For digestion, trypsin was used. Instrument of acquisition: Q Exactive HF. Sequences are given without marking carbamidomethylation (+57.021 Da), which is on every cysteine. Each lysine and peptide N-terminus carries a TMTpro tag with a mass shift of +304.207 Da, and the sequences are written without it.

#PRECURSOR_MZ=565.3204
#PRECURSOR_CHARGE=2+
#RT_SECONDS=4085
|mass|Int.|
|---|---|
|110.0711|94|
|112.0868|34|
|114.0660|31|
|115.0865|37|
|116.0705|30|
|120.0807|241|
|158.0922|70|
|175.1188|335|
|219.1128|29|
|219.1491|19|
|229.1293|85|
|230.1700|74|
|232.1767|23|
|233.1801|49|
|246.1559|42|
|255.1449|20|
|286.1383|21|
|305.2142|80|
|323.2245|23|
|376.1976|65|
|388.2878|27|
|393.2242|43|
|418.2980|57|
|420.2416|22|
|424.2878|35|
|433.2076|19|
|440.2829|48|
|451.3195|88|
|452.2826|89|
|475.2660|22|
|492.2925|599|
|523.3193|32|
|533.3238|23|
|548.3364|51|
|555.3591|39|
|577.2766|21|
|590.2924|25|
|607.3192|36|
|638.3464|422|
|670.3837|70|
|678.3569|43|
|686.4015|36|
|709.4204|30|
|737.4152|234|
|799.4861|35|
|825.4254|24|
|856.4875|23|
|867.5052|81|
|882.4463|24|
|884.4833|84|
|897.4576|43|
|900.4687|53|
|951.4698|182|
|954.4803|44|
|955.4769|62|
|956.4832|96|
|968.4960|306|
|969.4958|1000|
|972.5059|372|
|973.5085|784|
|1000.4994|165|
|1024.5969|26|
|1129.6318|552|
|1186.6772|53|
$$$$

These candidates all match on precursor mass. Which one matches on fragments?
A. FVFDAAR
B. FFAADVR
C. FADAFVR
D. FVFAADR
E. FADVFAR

The answer is E.

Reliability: 99%
Labelled peaks: 112.0868 (immonium R-NH3) | 120.0807 (immonium F) | 158.0922 (y1-NH3) | 175.1188 (y1) | 229.1293 (y2-NH3) | 246.1559 (y2) | 286.1383 (internal ADV) | 305.2142 (tag ion) | 376.1976 (y3-NH3) | 393.2242 (y3) | 424.2878 (a1) | 433.2076 (internal ADVF) | 452.2826 (b1) | 475.2660 (y4-NH3) | 492.2925 (y4) | 523.3193 (b2) | 590.2924 (y5-NH3) | 607.3192 (y5) | 638.3464 (b3) | 678.3569 (y6) | 709.4204 (a4) | 737.4152 (b4) | 856.4875 (a5) | 884.4833 (b5) | 1129.6318 (precursor)